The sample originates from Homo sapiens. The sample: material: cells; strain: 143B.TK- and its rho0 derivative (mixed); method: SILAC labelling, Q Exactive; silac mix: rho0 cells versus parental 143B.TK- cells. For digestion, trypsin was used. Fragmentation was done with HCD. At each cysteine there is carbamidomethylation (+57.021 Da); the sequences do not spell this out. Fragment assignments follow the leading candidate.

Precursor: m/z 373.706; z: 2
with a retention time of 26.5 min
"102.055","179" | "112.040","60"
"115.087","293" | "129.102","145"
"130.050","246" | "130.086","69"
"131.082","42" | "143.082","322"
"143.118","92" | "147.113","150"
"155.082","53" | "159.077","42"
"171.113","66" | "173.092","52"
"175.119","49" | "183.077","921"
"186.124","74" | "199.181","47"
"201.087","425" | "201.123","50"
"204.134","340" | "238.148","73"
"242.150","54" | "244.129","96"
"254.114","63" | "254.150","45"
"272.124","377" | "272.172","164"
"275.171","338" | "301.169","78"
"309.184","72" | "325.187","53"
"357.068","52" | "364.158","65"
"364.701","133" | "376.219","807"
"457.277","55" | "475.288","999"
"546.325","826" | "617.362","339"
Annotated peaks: 147.113 y1 | 204.134 y2 | 275.171 y3 | 376.219 y4 | 475.288 y5 | 238.148 y5 2+ | 546.325 y6 | 617.362 y7 | 309.184 y7 2+ | 130.050 b1 | 201.087 b2 | 272.124 b3 | 129.102 y1-H2O | 130.086 y1-NH3 | 186.124 y2-H2O | 457.277 y5-H2O | 183.077 b2-H2O | 254.114 b3-H2O | 102.055 a1 | 173.092 a2 | 244.129 a3 | 364.701 p-H2O 2+ | 115.087 internal AA-CO | 143.082 internal AA | 143.118 internal AV-CO | 171.113 internal AV | 201.123 internal VT | 242.150 internal AAV
ID: [+42.0106]-SAAVTAGK
Estimated probability: 99%
Competing matches: none found
PTMs: acetylation on the N-terminus | Theoretical neutral mass: 745.3970 Da | Cleavages seen: 7 of 7 | From protein: Serine/threonine-protein kinase PLK1 (PLK1, P53350) | Precursor neutral mass: 745.397 Da